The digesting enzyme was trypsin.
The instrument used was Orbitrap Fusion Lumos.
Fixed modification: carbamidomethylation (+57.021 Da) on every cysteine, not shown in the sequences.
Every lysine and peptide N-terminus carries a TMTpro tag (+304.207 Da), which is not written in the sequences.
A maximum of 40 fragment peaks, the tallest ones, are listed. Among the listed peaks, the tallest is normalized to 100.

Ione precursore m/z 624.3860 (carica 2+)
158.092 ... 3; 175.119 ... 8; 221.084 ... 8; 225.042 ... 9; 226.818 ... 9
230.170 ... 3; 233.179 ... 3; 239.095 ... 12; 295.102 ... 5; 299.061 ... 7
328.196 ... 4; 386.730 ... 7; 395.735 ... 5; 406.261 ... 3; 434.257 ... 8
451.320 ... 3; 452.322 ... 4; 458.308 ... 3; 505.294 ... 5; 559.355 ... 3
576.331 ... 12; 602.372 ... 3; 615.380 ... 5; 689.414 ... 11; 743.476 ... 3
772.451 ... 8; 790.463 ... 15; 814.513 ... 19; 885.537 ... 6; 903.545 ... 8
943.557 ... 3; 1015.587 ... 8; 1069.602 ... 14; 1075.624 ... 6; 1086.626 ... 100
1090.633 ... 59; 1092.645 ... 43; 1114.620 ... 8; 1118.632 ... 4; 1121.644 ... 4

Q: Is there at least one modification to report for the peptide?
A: Modifications to report: none.

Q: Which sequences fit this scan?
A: EAALTLLGR 99%

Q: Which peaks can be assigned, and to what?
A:
mz,ion
814.513,y8
790.463,b5
576.331,b3
689.414,b4
434.257,b1
175.119,y1
772.451,b5-18
903.545,b6
885.537,b6-18
615.380,precursor-18^2
505.294,b2
328.196,y3-17
406.261,a1
158.092,y1-17
743.476,y7
458.308,y4
559.355,y5

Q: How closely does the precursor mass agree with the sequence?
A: We calculate m/z 624.3858, so the error is +0.4 ppm.

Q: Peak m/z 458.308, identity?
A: At m/z 458.308: y4, corresponding to the last 4 residues (LLGR), charge 1+.

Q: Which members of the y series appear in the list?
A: y1, y4, y5, y7 and y8.

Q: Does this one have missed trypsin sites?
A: No site was missed.